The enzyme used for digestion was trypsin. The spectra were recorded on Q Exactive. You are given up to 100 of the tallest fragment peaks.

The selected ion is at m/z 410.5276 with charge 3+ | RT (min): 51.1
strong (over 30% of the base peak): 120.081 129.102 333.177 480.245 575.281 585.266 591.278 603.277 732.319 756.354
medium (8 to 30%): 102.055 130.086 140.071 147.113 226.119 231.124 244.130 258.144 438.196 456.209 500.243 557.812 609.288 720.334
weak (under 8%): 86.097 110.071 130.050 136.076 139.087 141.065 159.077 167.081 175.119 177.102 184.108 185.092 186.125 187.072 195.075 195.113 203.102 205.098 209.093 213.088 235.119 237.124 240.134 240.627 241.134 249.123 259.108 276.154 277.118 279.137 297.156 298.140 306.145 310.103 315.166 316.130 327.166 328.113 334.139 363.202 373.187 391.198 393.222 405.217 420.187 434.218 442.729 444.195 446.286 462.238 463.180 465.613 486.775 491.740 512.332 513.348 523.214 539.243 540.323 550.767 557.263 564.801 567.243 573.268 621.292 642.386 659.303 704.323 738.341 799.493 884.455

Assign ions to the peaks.
147.113 (y1), 276.154 (y2), 333.177 (y3), 480.245 (y4), 240.627 (y4(2+)), 609.288 (y5), 756.354 (y6), 884.455 (y7), 442.729 (y7(2+)), 500.243 (y8(2+)), 550.767 (y9(2+)), 621.292 (b5), 129.102 (y1-18), 130.086 (y1-17), 258.144 (y2-18), 315.166 (y3-18), 462.238 (y4-18), 591.278 (y5-18), 738.341 (y6-18), 434.218 (y7-17(2+)), 213.088 (b2-18), 328.113 (b3-18), 456.209 (b4-18), 603.277 (b5-18), 732.319 (b6-18), 102.055 (a1), 203.102 (a2), 159.077 (int GE-28), 177.102 (int FG-28), 187.072 (int GE), 205.098 (int FG), 244.130 (int DK), 249.123 (int FE-28), 259.108 (int FE-18), 277.118 (int FE), 316.130 (int EFG-18), 334.139 (int EFG), 391.198 (int DKF), 463.180 (int EFGE), 120.081 (immonium F)

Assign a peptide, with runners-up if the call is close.
ETDKFEFGEK
Confidence: confident, 99%

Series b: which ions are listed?
b5.

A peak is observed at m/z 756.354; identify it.
The ion y6 gives the peak at m/z 756.354; it corresponds to the last 6 residues (FEFGEK), charge 1+.

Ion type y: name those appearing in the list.
y1, y2, y3, y4, y5, y6, y7, y8 and y9.